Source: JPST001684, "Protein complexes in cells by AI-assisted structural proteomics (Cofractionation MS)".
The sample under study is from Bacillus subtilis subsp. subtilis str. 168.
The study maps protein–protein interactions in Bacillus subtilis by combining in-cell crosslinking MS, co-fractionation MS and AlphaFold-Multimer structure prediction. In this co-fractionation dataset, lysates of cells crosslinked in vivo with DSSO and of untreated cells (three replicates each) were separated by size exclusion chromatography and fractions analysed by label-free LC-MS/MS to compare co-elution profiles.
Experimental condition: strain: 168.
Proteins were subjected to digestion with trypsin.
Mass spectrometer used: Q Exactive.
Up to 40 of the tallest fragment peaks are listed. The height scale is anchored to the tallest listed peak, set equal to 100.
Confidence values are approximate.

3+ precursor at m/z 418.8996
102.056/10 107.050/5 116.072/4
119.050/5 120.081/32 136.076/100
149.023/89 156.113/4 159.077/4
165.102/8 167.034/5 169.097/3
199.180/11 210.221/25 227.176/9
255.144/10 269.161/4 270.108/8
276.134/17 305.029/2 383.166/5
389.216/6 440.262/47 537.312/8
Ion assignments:
y4: 440.262
y5 +P: 537.312
y5++: 269.161
b2 +FQ: 276.134
b3 +L: 389.216
y2-NH3: 255.144
Imm-F: 120.081
Candidates, best first: {"FQLTDIPPAPR": "90%"}
Elemental formula: C58H91N15O16 | Monoisotopic mass: 1253.6768 Da | Mass error: +0.1 ppm | Explained intensity: 29% | Cleavages seen: 4 of 10 | Source protein: Chaperone protein DnaK (dnaK, P17820) | Order not shown by the fragments: F1-Q2, T4-I6, P8-R11